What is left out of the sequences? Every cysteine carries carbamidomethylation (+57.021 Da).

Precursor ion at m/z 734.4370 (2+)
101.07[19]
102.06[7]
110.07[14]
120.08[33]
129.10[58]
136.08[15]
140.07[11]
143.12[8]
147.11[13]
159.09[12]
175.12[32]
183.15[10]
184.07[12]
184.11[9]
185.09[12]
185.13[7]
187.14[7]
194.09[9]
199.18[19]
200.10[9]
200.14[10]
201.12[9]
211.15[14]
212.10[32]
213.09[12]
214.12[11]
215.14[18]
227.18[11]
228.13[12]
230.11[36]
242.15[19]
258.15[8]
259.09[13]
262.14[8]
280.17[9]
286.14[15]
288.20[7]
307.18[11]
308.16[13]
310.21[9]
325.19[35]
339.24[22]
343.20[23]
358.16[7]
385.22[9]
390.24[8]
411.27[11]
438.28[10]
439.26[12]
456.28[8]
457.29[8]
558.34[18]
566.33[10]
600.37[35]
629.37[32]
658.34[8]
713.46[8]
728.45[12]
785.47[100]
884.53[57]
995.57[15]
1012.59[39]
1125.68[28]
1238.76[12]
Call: QTLLQVGVAGVNLR
Estimated confidence: near certain, 99%
Modifications: none | Formula: C64H114N20O19 | Calculated monoisotopic mass: 1466.8569 Da | From protein: eIF-2-alpha kinase activator GCN1 (NCU05803, Q7S5P0)
Fragment ions:
101.07[19] a1
102.06[7] ?
110.07[14] ?
120.08[33] ?
129.10[58] ?
136.08[15] ?
140.07[11] ?
143.12[8] ?
147.11[13] ?
159.09[12] ?
175.12[32] y1
183.15[10] ?
184.07[12] ?
184.11[9] ?
185.09[12] ?
185.13[7] ?
187.14[7] int(TL-CO)
194.09[9] ?
199.18[19] int(LL-CO)
200.10[9] ?
200.14[10] int(QV-CO)
201.12[9] ?
211.15[14] ?
212.10[32] b2-H2O
213.09[12] b2-NH3
214.12[11] int(VN)
215.14[18] int(TL)
227.18[11] int(LL)
228.13[12] int(QV)
230.11[36] b2
242.15[19] int(LQ)
258.15[8] ?
259.09[13] ?
262.14[8] ?
280.17[9] ?
286.14[15] ?
288.20[7] y2
307.18[11] ?
308.16[13] ?
310.21[9] ?
325.19[35] b3-H2O
339.24[22] ?
343.20[23] b3
358.16[7] ?
385.22[9] y3-NH3
390.24[8] ?
411.27[11] ?
438.28[10] b4-H2O
439.26[12] b4-NH3
456.28[8] b4
457.29[8] ?
558.34[18] y5
566.33[10] b5-H2O
600.37[35] ?
629.37[32] y6
658.34[8] ?
713.46[8] ?
728.45[12] y7
785.47[100] y8
884.53[57] y9
995.57[15] y10-NH3
1012.59[39] y10
1125.68[28] y11
1238.76[12] y12

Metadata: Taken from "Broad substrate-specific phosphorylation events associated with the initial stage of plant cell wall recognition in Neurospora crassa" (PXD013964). Organism(s): Neurospora crassa. Recorded for this sample: strain: FGSC 2489; genotype: wild type; medium: Vogel's salts, pre-grown on 2% sucrose; treatment: cellobiose; dose: 0.5%; time: 2 minute. Peptides were produced with trypsin as the protease. Spectrometer: Q Exactive.